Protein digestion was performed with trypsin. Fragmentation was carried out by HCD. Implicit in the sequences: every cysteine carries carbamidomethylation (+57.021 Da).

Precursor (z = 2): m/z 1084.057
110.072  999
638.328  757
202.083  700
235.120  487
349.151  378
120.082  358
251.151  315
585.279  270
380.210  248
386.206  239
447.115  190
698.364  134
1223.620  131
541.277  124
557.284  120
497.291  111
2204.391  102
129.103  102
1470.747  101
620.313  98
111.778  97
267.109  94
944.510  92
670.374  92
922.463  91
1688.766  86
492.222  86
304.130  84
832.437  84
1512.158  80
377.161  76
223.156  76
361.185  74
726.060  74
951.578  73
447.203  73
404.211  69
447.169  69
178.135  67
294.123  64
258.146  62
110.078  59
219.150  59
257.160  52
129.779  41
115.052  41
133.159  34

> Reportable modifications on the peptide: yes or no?
No, nothing to report.

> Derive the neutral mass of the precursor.
2166.099 Da, which is the difference m/z − 1.00728 multiplied by 2.

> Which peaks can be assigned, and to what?
y3 +EQK at 404.21 | y4 +H at 541.28 | y5 +P at 638.33 | y7 +HF at 922.46 | y10 +STL at 1223.62 | b2 +SN at 202.08 | b3 +F at 349.15 | b5 +VH at 585.28 | b6 +L at 698.36 | b8 +FV at 944.51 | y1-H2O at 129.10 | y2-H2O at 257.16 | y2-NH3 at 258.15 | y3-H2O at 386.21 | y5-H2O at 620.31 | a5 at 557.28 | a6 at 670.37 | int. HL-CO at 223.16 | int. PH at 235.12 | int. HL at 251.15 | int. HE at 267.11 | int. NFV at 361.19 | int. PHEQ at 492.22 | int. FVHL at 497.29 | immonium H at 110.07 | immonium F at 120.08

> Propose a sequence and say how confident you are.
SNFVHLFVSTLHFPHEQK, probability 0.99

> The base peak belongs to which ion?
The signal at m/z 110.072 is annotated immonium H: the immonium ion of histidine.

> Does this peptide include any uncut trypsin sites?
None were missed.

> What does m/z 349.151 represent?
m/z 349.151 represents b3, namely the first 3 residues (SNF), charge 1+.

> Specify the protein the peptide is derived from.
Torsin-1B (TOR1B, O14657), residues 133 to 150.